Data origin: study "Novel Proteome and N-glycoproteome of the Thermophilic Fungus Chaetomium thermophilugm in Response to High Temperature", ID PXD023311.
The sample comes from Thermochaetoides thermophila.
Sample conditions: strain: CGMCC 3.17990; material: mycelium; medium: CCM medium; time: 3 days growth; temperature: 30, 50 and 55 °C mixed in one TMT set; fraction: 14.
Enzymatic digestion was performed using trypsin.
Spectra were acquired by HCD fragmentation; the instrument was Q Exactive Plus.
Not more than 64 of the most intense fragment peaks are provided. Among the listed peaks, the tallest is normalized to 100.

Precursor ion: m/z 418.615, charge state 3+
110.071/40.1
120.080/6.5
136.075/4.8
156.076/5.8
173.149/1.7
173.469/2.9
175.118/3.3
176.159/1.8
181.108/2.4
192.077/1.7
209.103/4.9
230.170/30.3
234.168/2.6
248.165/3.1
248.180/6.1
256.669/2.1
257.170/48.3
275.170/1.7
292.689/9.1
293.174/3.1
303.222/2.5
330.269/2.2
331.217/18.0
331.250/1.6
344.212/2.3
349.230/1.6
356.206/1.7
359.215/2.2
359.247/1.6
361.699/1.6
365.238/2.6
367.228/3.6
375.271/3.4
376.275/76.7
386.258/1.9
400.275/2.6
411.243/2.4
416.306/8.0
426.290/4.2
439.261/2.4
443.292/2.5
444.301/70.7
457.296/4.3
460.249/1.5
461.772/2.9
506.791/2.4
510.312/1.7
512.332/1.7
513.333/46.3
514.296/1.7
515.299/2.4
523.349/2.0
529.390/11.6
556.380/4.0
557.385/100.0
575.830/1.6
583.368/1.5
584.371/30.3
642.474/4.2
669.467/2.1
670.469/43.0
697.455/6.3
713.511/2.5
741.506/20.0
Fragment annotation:
b3 557.385
y1 376.275
b2 444.301
y2++ 257.170
y2 513.333
b4 670.469
Imm-H 110.071
whole tag 230.170
y3 584.371
b5 741.506
b1 331.217
a3 529.390
y3++ 292.689
a2 416.306
y4 697.455
AH internal 209.103
a4 642.474
b2-H2O 426.290
a5 713.511
a1 303.222
AH-CO internal 181.108
y4++ 349.230
y1-NH3 359.247
Call: (tmt)-TLLLAHK(tmt)
Confidence: 0.99
Modifications: a TMT 6/10/11-plex tag on the N-terminus and a TMT 6/10/11-plex tag on K7; Backbone bonds with an ion: 6 of 6; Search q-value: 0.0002; Observed mass: 1252.823 Da